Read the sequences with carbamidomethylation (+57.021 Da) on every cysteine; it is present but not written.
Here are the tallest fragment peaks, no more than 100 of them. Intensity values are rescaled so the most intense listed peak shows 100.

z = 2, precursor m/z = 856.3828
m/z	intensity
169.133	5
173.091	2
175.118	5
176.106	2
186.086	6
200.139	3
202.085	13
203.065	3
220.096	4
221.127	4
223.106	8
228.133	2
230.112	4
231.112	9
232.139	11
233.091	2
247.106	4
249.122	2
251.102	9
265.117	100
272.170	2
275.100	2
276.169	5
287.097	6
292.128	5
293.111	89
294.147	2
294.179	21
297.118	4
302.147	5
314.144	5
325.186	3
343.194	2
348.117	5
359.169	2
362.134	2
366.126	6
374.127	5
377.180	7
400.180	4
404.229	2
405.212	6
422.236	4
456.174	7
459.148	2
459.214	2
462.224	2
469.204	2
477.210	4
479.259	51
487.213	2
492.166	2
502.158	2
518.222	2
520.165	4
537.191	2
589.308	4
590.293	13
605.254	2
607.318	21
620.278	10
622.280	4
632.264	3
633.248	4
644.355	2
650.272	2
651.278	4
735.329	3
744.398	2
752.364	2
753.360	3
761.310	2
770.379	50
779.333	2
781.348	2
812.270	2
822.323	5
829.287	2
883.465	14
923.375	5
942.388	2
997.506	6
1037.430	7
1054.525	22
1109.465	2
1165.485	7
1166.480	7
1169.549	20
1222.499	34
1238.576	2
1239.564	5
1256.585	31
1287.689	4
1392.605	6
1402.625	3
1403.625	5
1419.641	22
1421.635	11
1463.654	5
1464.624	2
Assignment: FTAGIGGANTSDSWDGR [highly likely, 90%]
Formula: C72H106N22O27; Theoretical neutral mass: 1710.7598 Da; Error: -5.1 ppm; Matched intensity: 15%; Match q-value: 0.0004; Stretches of unproven order: F1-T2, G7-A8, S11-D12, S13-D15
Annotation: y12 1222.499, y2 232.139, y5 620.278, b2-H2O 231.112, b4 377.180, y11 iso1 1166.480, y11 1165.485, y9 1037.430, y14 1392.605, y15 1463.654, y7 822.323, y1 175.118, b3-H2O 302.147, y8 923.375, a2 221.127, b2 249.122, b4-H2O 359.169

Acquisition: Proteins were cut into peptides with trypsin. Acquisition was done on Q Exactive.